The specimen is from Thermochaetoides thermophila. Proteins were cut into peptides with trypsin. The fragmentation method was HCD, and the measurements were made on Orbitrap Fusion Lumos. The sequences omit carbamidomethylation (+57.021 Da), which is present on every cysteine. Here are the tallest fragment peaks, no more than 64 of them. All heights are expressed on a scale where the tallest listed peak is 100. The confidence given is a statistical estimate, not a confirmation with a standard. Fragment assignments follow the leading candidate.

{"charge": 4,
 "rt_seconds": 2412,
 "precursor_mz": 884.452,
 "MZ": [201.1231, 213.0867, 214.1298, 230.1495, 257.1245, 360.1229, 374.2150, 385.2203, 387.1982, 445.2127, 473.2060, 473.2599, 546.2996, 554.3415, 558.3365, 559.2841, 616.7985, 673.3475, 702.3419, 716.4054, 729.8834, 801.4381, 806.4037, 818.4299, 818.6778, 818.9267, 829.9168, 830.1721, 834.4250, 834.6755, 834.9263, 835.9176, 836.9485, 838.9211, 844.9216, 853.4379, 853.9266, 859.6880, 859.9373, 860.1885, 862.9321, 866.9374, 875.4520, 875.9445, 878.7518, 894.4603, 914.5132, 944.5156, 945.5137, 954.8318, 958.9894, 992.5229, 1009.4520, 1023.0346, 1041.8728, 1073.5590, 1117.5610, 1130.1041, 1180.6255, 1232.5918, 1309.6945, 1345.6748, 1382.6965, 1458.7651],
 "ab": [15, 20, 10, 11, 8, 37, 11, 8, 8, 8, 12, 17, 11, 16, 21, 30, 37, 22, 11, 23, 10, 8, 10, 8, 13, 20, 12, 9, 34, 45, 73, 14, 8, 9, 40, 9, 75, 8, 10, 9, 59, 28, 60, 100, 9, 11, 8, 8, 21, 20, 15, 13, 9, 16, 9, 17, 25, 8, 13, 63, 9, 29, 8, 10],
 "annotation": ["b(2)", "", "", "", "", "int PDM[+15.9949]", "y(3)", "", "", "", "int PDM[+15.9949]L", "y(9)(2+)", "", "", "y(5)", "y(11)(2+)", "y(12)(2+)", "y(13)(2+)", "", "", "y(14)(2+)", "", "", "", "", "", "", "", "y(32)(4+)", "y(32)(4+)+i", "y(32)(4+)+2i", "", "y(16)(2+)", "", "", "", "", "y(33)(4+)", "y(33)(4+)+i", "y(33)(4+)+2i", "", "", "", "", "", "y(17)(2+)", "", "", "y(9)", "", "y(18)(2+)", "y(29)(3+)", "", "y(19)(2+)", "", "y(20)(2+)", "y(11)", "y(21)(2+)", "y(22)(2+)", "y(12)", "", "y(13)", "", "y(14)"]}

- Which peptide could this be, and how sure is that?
  VTPDM[+15.9949]LGSTGSITITKEDTIILN[+0.9840]GDGSKDAIAQR
Confidence in the match: 98%